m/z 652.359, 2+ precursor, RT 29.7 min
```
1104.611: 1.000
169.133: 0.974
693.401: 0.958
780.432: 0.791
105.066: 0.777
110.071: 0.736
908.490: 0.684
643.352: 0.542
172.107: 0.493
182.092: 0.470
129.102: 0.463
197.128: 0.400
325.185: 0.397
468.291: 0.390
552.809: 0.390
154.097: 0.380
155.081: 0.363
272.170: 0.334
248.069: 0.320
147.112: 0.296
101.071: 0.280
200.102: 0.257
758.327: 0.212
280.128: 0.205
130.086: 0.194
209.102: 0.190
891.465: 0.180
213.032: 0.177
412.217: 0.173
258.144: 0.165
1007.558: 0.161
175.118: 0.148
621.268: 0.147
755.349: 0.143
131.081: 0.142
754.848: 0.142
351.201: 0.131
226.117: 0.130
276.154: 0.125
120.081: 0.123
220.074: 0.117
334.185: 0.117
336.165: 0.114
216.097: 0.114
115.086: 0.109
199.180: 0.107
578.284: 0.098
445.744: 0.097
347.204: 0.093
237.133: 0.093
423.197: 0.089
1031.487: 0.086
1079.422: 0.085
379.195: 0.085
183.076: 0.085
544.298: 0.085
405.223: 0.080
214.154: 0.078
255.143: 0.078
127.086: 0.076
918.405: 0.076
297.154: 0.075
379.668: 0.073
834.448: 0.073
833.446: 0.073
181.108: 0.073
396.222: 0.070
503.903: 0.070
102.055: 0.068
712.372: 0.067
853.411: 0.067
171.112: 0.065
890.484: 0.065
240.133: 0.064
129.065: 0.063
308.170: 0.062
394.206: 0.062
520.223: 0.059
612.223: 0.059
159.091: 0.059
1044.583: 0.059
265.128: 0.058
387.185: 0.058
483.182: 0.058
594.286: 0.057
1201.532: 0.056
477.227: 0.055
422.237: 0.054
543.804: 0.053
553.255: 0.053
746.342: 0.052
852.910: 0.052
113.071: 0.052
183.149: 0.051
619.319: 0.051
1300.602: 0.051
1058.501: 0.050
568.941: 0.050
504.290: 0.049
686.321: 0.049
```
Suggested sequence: QAPVQSPQPVPR (secure, 99%)
Elemental formula: C57H94N18O17 | Monoisotopic mass: 1302.7044 Da | Explained intensity: 55% | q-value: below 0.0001 | Source protein: Protein transport protein Sec31A (SEC31B, A0A671XY19) | Residues: 413-424 | Species: Sparus aurata | Neutral mass: 1302.703 Da
Peak identities:
a1: 101.071
internal-PV-CO: 169.133
a2: 172.107
y1: 175.118
b2-H2O: 182.092
b2-NH3: 183.076
internal-PV: 197.128
b2: 200.102
internal-QS: 216.097
internal-PQ: 226.117
y2-NH3: 255.143
y2: 272.170
b3-NH3: 280.128
b3: 297.154
internal-PVQ: 325.185
y6²⁺: 347.204
b4-NH3: 379.195
b4: 396.222
internal-PVQS: 412.217
internal-PQPV: 422.237
y8-H2O²⁺: 445.744
y4: 468.291
y10-H2O²⁺: 543.804
y10-NH3²⁺: 544.298
y10²⁺: 552.809
b6-NH3: 594.286
p-H2O²⁺: 643.352
y6: 693.401
y7: 780.432
y8-H2O: 890.484
y8-NH3: 891.465
y8: 908.490
y9: 1007.558
y10: 1104.611

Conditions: Species: Sparus aurata. Sample details: material: skin mucus; treatment: hypoxia. Digestion of the proteins employed trypsin. The data come from Q Exactive.